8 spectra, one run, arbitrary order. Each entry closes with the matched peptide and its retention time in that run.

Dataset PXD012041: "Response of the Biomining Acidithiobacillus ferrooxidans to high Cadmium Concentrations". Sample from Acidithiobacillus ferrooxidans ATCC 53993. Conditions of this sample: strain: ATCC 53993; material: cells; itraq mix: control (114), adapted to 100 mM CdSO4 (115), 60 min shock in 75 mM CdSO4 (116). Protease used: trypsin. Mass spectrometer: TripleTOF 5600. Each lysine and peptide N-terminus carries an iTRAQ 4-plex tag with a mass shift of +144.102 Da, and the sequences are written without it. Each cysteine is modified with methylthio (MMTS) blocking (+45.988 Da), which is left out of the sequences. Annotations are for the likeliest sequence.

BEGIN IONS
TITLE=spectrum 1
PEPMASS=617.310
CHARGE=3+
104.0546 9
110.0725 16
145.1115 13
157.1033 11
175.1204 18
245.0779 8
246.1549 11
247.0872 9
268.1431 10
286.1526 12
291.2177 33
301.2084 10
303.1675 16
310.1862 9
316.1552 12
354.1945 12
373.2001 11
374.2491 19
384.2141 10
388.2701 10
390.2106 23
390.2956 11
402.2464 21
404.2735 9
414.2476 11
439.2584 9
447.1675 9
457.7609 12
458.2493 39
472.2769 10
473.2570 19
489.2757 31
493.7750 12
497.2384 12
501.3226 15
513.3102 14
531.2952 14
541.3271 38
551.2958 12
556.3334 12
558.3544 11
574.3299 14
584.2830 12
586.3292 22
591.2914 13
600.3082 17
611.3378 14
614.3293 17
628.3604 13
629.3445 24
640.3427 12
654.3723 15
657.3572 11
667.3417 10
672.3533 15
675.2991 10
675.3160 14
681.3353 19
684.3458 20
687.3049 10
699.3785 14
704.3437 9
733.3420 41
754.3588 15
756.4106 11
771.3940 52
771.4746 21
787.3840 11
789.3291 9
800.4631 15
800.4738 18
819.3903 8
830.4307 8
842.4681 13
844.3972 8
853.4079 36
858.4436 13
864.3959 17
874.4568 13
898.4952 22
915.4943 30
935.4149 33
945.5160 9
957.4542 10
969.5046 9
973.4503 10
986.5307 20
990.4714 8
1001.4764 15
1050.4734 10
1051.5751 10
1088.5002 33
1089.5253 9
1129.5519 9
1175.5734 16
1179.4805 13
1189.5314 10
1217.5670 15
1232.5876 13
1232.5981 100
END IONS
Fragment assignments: 175.1204 [y_1 +R], 390.2106 [y_3 +SQ], 489.2757 [y_4 +V], 733.3420 [y_6 +DE], 864.3959 [y_7 +M], 935.4149 [y_8 +A], 1179.4805 [y_10 +ED], 402.2464 [b_3 +SGL], 558.3544 [b_4 +R], 800.4738 [b_6 +LE], 915.4943 [b_7 +D], 458.2493 [b_7 2+], 986.5307 [b_8 +A], 493.7750 [b_8 2+], 1232.5981 [b_10 +MD], 681.3353 [b_11 2+ +E], 286.1526 [y_2-NH3], 600.3082 [y_5-H2O], 541.3271 [b_4-NH3], 969.5046 [b_8-NH3], 374.2491 [a_3], 104.0546 [imm(M)]
Candidate: SGLRLEDAMDEVSQR 99%
RT (min): 83.7

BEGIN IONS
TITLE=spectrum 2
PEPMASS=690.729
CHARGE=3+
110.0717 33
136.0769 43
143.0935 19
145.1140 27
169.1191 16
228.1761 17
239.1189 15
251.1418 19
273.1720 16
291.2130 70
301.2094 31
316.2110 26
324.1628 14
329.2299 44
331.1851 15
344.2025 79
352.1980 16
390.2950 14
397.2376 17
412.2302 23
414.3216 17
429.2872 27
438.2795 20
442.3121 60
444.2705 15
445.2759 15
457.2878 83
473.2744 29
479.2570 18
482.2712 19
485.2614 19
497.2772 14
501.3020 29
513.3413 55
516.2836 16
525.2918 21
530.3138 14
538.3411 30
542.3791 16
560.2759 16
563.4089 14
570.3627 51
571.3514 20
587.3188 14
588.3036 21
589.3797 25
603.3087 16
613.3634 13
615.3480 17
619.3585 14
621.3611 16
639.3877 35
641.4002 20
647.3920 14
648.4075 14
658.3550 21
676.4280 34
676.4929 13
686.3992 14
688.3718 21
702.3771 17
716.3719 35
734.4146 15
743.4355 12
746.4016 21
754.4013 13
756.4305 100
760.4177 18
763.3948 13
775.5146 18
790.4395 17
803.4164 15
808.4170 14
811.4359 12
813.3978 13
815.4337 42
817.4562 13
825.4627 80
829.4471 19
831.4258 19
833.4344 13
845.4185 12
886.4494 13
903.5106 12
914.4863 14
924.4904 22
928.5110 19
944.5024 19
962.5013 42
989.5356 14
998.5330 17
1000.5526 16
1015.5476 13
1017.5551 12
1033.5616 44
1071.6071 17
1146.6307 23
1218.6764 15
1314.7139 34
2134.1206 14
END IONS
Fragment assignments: 538.3411 [y_4], 639.3877 [y_5 +T], 825.4627 [y_6 +W], 1033.5616 [y_8 +AH], 1146.6307 [y_9 +L], 1314.7139 [y_11 +PA], 273.1720 [b_2 +AG], 344.2025 [b_3 +A], 457.2878 [b_4 +L], 570.3627 [b_5 +L], 641.4002 [b_6 +A], 756.4305 [b_7 +D], 944.5024 [y_7-H2O], 1015.5476 [y_8-H2O], 316.2110 [a_3], 429.2872 [a_4], 110.0717 [imm(H)]
Candidate: AGALLADPALAHWTHLLR 99%
RT (min): 136.2

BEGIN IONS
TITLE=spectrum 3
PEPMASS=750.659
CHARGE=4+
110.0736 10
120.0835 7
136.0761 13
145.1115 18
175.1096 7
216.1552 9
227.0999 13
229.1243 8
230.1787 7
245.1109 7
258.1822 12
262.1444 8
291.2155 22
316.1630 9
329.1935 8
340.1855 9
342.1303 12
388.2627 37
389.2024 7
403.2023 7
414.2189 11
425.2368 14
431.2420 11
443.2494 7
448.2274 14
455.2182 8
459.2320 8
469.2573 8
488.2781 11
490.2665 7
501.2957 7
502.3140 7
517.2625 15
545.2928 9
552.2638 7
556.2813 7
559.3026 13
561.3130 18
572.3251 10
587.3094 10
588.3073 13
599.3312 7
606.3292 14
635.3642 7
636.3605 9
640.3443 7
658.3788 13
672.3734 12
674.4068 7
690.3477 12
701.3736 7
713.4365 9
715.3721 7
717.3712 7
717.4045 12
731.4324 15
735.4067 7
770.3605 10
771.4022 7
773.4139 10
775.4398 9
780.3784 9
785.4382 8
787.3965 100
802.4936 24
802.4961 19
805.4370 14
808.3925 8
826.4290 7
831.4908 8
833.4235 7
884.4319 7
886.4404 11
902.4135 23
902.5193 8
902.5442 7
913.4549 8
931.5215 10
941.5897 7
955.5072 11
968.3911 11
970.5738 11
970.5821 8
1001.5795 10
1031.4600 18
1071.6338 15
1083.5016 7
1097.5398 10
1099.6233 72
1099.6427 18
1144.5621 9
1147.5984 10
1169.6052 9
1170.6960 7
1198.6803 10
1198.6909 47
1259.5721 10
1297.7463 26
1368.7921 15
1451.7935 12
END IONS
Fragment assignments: 262.1444 [y_2 +SR], 448.2274 [y_3 +W], 561.3130 [y_4 +I], 690.3477 [y_5 +E], 787.3965 [y_6 +P], 902.4135 [y_7 +D], 1031.4600 [y_8 +E], 1144.5621 [y_9 +L], 1259.5721 [y_10 +D], 802.4961 [b_6], 970.5821 [b_8 +PA], 1099.6427 [b_9 +E], 1198.6909 [b_10 +V], 1297.7463 [b_11 +V], 1368.7921 [b_12 +A], 770.3605 [y_6-NH3], 884.4319 [y_7-H2O], 713.4365 [b_5-H2O], 805.4370 [b_15-H2O 2+], 1071.6338 [a_9], 1170.6960 [a_10], 340.1855 [internal-PEI]
Candidate: LGGSKAPAEVVATTGIDLEDPEIWSR 90%
RT (min): 138.4

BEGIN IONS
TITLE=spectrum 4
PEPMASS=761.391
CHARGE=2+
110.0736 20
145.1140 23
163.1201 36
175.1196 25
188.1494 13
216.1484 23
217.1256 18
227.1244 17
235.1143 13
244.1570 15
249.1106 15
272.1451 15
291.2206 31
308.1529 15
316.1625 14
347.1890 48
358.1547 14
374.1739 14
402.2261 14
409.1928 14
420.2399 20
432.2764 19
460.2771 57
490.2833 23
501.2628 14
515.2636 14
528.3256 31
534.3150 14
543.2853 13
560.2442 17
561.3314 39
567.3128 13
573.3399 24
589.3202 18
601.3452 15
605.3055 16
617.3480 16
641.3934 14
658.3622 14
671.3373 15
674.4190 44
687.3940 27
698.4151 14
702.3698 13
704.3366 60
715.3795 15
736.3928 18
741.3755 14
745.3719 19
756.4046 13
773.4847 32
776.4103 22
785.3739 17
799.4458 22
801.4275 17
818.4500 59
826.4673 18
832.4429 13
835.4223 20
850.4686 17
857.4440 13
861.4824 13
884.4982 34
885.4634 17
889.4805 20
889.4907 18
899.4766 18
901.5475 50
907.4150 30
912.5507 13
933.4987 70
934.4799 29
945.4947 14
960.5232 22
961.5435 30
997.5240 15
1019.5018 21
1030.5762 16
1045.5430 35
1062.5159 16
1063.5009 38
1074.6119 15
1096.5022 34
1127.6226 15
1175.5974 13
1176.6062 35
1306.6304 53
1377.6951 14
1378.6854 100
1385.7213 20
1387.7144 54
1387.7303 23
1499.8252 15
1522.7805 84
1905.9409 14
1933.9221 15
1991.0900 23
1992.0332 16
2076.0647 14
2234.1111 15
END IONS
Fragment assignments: 175.1196 [y_1 +R], 818.4500 [y_8], 933.4987 [y_9 +D], 1062.5159 [y_10 +E], 1175.5974 [y_11 +L], 1306.6304 [y_12 +M], 216.1484 [b_1 +A], 347.1890 [b_2 +M], 460.2771 [b_3 +L], 589.3202 [b_4 +E], 704.3366 [b_5 +D], 1019.5018 [b_8 +MAI], 801.4275 [y_8-NH3], 188.1494 [a_1], 432.2764 [a_3], 374.1739 [internal-MLE]
Candidate: AMLEDMAILTGGR 99%
RT (min): 125.8

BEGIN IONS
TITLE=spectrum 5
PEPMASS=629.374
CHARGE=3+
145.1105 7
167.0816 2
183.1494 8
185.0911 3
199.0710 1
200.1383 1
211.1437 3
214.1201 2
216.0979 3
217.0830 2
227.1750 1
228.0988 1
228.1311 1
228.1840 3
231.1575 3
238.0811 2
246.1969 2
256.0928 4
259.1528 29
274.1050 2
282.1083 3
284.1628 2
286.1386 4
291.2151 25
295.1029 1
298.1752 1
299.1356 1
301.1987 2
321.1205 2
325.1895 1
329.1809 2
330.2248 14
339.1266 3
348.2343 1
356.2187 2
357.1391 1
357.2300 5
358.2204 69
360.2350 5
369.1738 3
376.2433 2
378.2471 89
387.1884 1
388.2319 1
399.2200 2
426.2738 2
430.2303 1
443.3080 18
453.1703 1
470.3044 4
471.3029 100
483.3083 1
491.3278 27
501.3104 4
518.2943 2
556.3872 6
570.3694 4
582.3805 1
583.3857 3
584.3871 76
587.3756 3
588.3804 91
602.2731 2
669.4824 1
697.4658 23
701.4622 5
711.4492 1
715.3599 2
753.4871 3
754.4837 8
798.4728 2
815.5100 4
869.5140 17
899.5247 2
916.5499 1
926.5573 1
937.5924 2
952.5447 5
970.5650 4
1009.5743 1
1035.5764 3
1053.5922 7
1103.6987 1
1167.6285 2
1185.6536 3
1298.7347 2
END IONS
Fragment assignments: 291.2151 [y_1 +K], 378.2471 [y_2 +S], 491.3278 [y_3 +I], 588.3804 [y_4 +P], 701.4622 [y_5 +L], 815.5100 [y_6 +N], 916.5499 [y_7 +T], 259.1528 [b_1 +N], 358.2204 [b_2 +V], 471.3029 [b_3 +I], 584.3871 [b_4 +I], 697.4658 [b_5 +L], 754.4837 [b_6 +G], 869.5140 [b_7 +D], 970.5650 [b_8 +T], 1185.6536 [b_10 +TN], 1298.7347 [b_11 +L], 360.2350 [y_2-H2O], 570.3694 [y_4-H2O], 798.4728 [y_6-NH3], 899.5247 [y_7-NH3], 952.5447 [b_8-H2O], 1053.5922 [b_9-H2O], 1167.6285 [b_10-H2O], 231.1575 [a_1], 330.2248 [a_2], 443.3080 [a_3], 556.3872 [a_4], 183.1494 [internal-LP-CO], 199.0710 [internal-DT-H2O], 200.1383 [internal-NL-CO], 211.1437 [internal-LP], 216.0979 [internal-TN], 217.0830 [internal-DT], 227.1750 [internal-II], 228.1311 [internal-NL], 286.1386 [internal-LGD], 298.1752 [internal-PIS], 329.1809 [internal-TNL], 387.1884 [internal-LGDT], 399.2200 [internal-ILGD], 430.2303 [internal-TTNL]
Candidate: NVIILGDTTNLPISK 99%
RT (min): 119.0

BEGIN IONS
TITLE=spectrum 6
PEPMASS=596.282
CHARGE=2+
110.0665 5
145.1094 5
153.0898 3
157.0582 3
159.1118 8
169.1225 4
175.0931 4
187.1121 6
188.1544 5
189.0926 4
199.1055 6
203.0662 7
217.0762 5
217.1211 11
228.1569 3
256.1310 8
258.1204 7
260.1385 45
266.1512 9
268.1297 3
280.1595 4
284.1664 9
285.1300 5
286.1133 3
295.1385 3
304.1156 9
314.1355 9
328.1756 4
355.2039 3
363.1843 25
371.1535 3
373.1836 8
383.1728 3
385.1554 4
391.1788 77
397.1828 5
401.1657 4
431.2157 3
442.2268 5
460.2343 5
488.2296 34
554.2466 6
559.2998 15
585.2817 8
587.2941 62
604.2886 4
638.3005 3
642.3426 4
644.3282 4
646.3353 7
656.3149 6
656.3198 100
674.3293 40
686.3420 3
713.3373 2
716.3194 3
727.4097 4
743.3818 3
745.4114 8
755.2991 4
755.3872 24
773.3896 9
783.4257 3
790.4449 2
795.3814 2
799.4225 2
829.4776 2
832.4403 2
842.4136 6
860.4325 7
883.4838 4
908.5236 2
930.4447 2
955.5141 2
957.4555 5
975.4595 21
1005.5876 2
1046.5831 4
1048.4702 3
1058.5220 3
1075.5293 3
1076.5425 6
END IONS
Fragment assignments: 217.1211 [y_2 +TP], 260.1385 [b_1 +D], 391.1788 [b_2 +M], 488.2296 [b_3 +P], 587.2941 [b_4 +V], 674.3293 [b_5 +S], 773.3896 [b_6 +V], 860.4325 [b_7 +S], 975.4595 [b_8 +D], 199.1055 [y_2-H2O], 314.1355 [y_3-H2O], 401.1657 [y_4-H2O], 686.3420 [y_7-H2O], 656.3198 [b_5-H2O], 755.3872 [b_6-H2O], 842.4136 [b_7-H2O], 957.4555 [b_8-H2O], 363.1843 [a_2], 460.2343 [a_3], 646.3353 [a_5], 832.4403 [a_7], 203.0662 [internal-SD], 304.1156 [internal-SDT], 145.1094 [intact tag]
Candidate: DMPVSVSDTP 99%
RT (min): 70.4

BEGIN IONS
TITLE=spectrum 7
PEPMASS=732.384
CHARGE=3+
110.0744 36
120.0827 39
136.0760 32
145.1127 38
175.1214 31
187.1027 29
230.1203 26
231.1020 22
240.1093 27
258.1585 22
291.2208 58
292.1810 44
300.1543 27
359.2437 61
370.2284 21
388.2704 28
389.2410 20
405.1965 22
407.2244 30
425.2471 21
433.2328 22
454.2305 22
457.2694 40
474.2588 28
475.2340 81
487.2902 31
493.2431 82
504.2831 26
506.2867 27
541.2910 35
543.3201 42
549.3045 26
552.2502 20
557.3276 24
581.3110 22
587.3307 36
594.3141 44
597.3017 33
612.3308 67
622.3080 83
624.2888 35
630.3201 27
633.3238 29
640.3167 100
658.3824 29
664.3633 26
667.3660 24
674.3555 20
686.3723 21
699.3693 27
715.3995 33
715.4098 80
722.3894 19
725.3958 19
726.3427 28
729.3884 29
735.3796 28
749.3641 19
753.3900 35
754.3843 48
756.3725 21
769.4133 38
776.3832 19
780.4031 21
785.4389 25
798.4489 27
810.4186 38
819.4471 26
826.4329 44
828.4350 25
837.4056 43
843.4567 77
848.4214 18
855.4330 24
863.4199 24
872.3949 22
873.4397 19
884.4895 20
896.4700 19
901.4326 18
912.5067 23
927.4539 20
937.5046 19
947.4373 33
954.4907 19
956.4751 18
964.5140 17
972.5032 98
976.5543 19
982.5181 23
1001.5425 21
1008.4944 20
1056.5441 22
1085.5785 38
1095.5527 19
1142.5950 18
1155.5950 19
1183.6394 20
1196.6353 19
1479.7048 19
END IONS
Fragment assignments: 175.1214 [y_1 +R], 359.2437 [y_3 +AL], 474.2588 [y_4 +D], 658.3824 [y_6 +AI], 715.4098 [y_7 +G], 843.4567 [y_8 +Q], 972.5032 [y_9 +E], 1085.5785 [y_10 +L], 292.1810 [b_1 +F], 493.2431 [b_3 +NS], 640.3167 [b_4 +F], 753.3900 [b_5 +I], 982.5181 [b_7 +TQ], 826.4329 [y_8-NH3], 954.4907 [y_9-H2O], 1196.6353 [y_11-NH3], 769.4133 [y_14-H2O 2+], 475.2340 [b_3-H2O], 622.3080 [b_4-H2O], 735.3796 [b_5-H2O], 837.4056 [b_6-NH3], 964.5140 [b_7-H2O], 300.1543 [internal-AID], 120.0827 [imm(F)]
Candidate: FNSFITQQLEQGAIDALR 99%
RT (min): 161.0

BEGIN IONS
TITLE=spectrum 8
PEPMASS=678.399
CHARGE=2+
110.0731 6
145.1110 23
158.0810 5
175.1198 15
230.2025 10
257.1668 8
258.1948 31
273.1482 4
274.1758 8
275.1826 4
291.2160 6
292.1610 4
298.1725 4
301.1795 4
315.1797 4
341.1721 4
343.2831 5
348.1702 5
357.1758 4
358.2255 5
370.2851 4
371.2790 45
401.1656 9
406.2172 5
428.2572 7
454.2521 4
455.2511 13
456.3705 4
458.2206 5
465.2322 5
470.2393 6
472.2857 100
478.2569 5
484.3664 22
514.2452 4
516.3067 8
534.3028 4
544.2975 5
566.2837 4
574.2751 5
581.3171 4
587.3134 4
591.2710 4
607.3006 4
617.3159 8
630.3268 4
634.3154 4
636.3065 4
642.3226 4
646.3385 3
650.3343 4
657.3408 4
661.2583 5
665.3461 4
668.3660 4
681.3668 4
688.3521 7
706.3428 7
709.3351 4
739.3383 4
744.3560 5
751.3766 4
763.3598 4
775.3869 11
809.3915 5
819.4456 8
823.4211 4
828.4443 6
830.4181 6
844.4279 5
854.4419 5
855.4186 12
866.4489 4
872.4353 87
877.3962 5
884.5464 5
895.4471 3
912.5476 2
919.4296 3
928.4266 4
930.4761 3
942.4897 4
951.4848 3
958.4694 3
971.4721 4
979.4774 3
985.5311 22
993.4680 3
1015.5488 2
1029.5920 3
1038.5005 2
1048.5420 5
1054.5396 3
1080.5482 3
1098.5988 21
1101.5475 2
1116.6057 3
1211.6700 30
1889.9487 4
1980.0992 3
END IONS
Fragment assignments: 175.1198 [y_1 +R], 472.2857 [y_4 +PTV], 587.3134 [y_5 +D], 688.3521 [y_6 +T], 775.3869 [y_7 +S], 872.4353 [y_8 +P], 985.5311 [y_9 +I], 1098.5988 [y_10 +I], 258.1948 [b_1 +L], 371.2790 [b_2 +I], 484.3664 [b_3 +I], 854.4419 [y_8-H2O], 855.4186 [y_8-NH3], 230.2025 [a_1], 343.2831 [a_2], 456.3705 [a_3], 401.1656 [internal-PSTD]
Candidate: LIIPSTDPTVR 99%
RT (min): 87.7